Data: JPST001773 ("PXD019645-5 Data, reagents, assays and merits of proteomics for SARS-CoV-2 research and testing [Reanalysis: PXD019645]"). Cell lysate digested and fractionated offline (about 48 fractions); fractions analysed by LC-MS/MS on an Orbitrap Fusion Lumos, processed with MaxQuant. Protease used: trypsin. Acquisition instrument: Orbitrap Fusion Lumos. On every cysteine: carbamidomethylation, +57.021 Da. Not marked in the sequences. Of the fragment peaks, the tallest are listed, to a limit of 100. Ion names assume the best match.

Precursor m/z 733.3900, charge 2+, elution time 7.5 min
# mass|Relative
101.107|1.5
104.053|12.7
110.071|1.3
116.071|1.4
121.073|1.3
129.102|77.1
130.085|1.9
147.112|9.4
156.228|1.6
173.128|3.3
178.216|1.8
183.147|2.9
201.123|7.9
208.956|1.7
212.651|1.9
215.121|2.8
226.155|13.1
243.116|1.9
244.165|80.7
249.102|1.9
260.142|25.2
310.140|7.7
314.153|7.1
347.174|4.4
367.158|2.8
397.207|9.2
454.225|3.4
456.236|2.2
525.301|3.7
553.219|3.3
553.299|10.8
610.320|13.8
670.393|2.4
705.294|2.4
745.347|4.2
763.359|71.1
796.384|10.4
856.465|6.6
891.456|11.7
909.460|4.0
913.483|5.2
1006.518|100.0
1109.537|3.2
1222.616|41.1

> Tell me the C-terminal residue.
It is lysine (K).

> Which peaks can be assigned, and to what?
147.112 [y1 +K]; 244.165 [y2 +P]; 553.299 [y5 +PPD]; 610.320 [y6 +G]; 796.384 [y8 +GE]; 909.460 [y9 +L]; 1006.518 [y10 +P]; 201.123 [b2 +LS]; 670.393 [b6]; 856.465 [b8 +GE]; 913.483 [b9 +G]; 1222.616 [b12 +PPD]; 129.102 [y1-H2O]; 130.085 [y1-NH3]; 226.155 [y2-H2O]; 891.456 [y9-H2O]; 314.153 [b3-H2O]; 173.128 [a2]; 260.142 [MK internal]; 310.140 [PPD internal]; 347.174 [SMK internal]; 367.158 [GPPD internal]; 397.207 [PLGE internal]; 101.107 [imm. K]; 104.053 [imm. M]

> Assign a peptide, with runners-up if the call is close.
1. LSMKPLGEGPPDPK | 0.99

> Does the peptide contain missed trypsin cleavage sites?
No missed cleavages.

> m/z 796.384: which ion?
Peak at m/z 796.384, assigned y8: the last 8 residues (GEGPPDPK), charge 1+.

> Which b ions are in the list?
b2, b6, b8, b9 and b12.

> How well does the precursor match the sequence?
Using the theoretical m/z of 733.3896, one obtains an error of +0.5 ppm.